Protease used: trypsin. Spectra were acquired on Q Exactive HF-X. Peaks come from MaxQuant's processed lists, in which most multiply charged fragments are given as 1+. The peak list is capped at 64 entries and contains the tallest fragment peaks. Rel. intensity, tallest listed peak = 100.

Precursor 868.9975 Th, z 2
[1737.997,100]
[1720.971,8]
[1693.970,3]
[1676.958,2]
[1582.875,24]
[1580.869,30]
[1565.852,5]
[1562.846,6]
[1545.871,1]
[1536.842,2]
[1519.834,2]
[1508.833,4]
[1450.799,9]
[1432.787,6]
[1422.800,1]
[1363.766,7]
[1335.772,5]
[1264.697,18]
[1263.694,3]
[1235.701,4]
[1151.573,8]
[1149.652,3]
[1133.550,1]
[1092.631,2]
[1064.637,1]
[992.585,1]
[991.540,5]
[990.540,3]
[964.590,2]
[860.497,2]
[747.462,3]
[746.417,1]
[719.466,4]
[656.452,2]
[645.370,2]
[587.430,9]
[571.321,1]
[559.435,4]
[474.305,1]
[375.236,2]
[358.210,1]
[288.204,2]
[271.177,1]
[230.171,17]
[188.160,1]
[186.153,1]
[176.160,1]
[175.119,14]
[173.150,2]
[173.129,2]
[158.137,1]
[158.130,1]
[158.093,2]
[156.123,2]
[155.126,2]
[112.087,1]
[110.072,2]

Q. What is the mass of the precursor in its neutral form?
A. The m/z less the proton mass (1.00728), all multiplied by 2, is 1735.980 Da.

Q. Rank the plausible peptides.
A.
1. (tmt)-K(tmt)C(cam)PFTGNVSIR: 0.99

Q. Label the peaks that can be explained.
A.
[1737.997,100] [n/a]
[1720.971,8] [n/a]
[1693.970,3] [n/a]
[1676.958,2] [n/a]
[1582.875,24] [n/a]
[1580.869,30] [n/a]
[1565.852,5] [n/a]
[1562.846,6] [n/a]
[1545.871,1] [n/a]
[1536.842,2] [n/a]
[1519.834,2] [n/a]
[1508.833,4] [n/a]
[1450.799,9] [n/a]
[1432.787,6] [n/a]
[1422.800,1] [n/a]
[1363.766,7] [n/a]
[1335.772,5] [n/a]
[1264.697,18] [n/a]
[1263.694,3] [b7]
[1235.701,4] [a7]
[1151.573,8] [n/a]
[1149.652,3] [b6]
[1133.550,1] [y10-NH3]
[1092.631,2] [b5]
[1064.637,1] [a5]
[992.585,1] [n/a]
[991.540,5] [n/a]
[990.540,3] [y9]
[964.590,2] [n/a]
[860.497,2] [n/a]
[747.462,3] [b2]
[746.417,1] [y7]
[719.466,4] [a2]
[656.452,2] [n/a]
[645.370,2] [y6]
[587.430,9] [b1]
[571.321,1] [y5-NH3]
[559.435,4] [a1]
[474.305,1] [y4]
[375.236,2] [y3]
[358.210,1] [y3-NH3]
[288.204,2] [y2]
[271.177,1] [y2-NH3]
[230.171,17] [intact tag]
[188.160,1] [n/a]
[186.153,1] [n/a]
[176.160,1] [n/a]
[175.119,14] [y1]
[173.150,2] [n/a]
[173.129,2] [n/a]
[158.137,1] [n/a]
[158.130,1] [n/a]
[158.093,2] [y1-NH3]
[156.123,2] [n/a]
[155.126,2] [n/a]
[112.087,1] [Imm-R-NH3]
[110.072,2] [n/a]

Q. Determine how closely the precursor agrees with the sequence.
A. Using the theoretical m/z of 868.9977, one obtains an error of -0.3 ppm.

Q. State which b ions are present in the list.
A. b1, b2, b5, b6 and b7.